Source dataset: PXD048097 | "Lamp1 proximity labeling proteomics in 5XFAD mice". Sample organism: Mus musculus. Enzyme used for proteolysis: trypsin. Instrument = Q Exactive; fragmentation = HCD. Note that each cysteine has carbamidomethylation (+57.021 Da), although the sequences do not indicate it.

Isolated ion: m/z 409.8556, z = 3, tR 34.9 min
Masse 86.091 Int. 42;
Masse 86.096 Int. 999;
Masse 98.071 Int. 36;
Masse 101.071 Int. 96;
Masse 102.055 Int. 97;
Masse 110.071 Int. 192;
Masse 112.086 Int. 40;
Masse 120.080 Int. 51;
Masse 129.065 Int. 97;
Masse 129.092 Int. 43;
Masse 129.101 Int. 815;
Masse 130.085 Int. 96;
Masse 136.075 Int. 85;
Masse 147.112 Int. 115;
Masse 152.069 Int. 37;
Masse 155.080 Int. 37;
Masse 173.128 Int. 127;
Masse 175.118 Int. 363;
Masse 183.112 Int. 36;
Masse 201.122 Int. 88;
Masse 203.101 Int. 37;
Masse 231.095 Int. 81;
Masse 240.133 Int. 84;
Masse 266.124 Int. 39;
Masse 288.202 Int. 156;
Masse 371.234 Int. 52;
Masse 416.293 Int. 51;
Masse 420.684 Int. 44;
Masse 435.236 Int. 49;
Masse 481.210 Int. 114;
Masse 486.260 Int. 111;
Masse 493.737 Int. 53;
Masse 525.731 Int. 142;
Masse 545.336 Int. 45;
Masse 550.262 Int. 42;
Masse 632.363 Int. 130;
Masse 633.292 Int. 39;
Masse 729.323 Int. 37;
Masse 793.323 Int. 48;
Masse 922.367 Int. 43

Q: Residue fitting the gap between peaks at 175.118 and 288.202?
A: The step is 113.084; leucine or isoleucine (L/I) has residue mass 113.084 and matches it.

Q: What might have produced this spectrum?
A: LKECM[Oxidation]DM[Oxidation]LR
Certainty: high, 98%

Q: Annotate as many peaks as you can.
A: 175.118 (y(1)+), 288.202 (y(2)+), 435.236 (y(3)+), 550.262 (y(4)+), 793.323 (b(6)+), 922.367 (y(7)-CH4SO+), 729.323 (b(6)-CH4SO+), 86.096 (L/I immonium), 102.055 (E immonium), 112.086 (R-NH3 immonium)

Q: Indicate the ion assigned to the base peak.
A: At m/z 86.096 the ion is L/I immonium, which denotes the immonium ion of leucine or isoleucine.

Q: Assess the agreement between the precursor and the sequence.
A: Expected m/z 409.8559; deviation -0.6 ppm.

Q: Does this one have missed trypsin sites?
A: Number missed: 1, directly after K2.